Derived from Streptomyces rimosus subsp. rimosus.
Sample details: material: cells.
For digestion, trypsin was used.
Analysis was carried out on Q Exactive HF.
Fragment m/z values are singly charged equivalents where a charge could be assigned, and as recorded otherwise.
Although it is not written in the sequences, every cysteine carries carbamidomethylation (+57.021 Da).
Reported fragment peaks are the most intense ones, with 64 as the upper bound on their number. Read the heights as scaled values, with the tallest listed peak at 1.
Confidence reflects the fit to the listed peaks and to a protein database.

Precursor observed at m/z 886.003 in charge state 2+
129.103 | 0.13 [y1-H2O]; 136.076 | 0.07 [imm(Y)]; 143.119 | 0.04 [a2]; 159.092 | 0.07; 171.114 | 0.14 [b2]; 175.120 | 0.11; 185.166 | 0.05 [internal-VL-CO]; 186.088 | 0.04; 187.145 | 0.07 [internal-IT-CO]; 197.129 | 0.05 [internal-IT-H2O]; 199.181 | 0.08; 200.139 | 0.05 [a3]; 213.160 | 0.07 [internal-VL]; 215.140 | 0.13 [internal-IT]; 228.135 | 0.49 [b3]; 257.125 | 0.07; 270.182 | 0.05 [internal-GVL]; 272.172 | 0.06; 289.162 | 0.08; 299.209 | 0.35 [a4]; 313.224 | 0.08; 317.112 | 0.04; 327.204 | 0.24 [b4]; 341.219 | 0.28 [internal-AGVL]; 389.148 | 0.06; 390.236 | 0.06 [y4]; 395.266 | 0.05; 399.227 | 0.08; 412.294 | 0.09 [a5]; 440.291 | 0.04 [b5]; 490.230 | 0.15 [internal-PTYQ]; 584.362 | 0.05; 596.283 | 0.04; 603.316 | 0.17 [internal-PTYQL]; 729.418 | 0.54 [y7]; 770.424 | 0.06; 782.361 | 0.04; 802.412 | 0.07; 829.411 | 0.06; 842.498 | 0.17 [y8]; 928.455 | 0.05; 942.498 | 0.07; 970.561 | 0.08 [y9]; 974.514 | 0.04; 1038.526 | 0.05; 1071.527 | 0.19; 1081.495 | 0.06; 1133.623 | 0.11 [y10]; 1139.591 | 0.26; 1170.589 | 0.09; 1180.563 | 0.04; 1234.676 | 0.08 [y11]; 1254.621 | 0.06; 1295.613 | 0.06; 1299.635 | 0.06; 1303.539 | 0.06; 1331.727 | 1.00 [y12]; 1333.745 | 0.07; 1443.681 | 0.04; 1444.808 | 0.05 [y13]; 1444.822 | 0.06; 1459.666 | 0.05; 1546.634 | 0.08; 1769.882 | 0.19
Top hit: VAGVLPTYQLPEITAAK
Confidence: very strong, 99%
Formula: C82H135N19O24
Share of listed intensity explained: 63%
Backbone bonds with an ion: 10 of 16
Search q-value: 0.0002
From protein: Monoacyl phosphatidylinositol tetramannoside-binding protein LpqW (SRIMR7_23100, A0ABY3Z419)
Protein's organism: Streptomyces rimosus